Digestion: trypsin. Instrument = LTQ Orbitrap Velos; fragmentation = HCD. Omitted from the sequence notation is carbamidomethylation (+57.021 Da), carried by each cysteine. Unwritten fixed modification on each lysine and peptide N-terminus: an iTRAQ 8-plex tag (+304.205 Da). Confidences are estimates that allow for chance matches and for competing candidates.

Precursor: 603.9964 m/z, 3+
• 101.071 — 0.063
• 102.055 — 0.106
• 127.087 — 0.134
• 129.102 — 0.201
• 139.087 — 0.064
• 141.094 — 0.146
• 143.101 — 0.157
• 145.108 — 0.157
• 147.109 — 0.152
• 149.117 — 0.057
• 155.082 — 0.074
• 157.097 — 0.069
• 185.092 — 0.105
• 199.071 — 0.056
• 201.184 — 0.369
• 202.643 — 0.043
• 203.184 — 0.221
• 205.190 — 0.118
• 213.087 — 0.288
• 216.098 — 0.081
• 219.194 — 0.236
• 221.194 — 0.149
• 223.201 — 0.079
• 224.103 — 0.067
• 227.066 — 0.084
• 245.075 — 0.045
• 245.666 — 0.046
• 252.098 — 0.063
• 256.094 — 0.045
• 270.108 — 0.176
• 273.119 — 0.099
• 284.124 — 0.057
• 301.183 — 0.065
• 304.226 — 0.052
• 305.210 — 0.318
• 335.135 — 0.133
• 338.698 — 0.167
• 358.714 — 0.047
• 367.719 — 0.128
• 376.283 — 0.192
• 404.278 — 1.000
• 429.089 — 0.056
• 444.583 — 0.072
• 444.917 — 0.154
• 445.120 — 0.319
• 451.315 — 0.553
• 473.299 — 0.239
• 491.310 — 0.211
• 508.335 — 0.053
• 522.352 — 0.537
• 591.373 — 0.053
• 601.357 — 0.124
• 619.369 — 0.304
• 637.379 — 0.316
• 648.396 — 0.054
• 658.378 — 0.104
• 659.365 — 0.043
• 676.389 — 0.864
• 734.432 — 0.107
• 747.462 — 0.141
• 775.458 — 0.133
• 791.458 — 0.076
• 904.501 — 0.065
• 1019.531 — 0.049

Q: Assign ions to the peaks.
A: 404.278 -> b1; 676.389 -> b4; 451.315 -> y1; 522.352 -> y2; 305.210 -> intact tag; 637.379 -> y3; 619.369 -> b3; 213.087 -> internal-PD; 473.299 -> b2-H2O; 491.310 -> b2; 129.102 -> internal-GV-CO; 376.283 -> a1; 270.108 -> internal-DGP; 747.462 -> a5; 127.087 -> internal-GP-CO; 775.458 -> b5; 367.719 -> y4²⁺; 601.357 -> b3-H2O; 734.432 -> y4; 102.055 -> immonium E; 185.092 -> internal-PD-CO; 658.378 -> b4-H2O; 273.119 -> internal-SQG; 227.066 -> internal-ED-H2O; 216.098 -> internal-SQ; 791.458 -> y5; 155.082 -> internal-GP; 157.097 -> internal-GV; 904.501 -> b6; 101.071 -> immonium Q; 284.124 -> internal-PDA; 648.396 -> a4; 591.373 -> a3; 1019.531 -> b7; 358.714 -> y4-H2O²⁺; 245.075 -> internal-ED; 659.365 -> b4-NH3

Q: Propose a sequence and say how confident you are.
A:
#1 VSQGVEDGPDAK, 99%

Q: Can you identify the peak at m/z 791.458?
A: m/z 791.458 = y5; the last 5 residues (GPDAK), charge 1+.

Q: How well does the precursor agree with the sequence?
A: The m/z calculates to 603.9983, so the error is -3.1 ppm.

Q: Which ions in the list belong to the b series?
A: b1, b2, b3, b4, b5, b6 and b7.

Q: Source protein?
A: SUMO-activating enzyme subunit 1 (Sae1, Q6AXQ0, Rattus norvegicus), residues 187 to 198 (other genes whose proteins hold it: 1).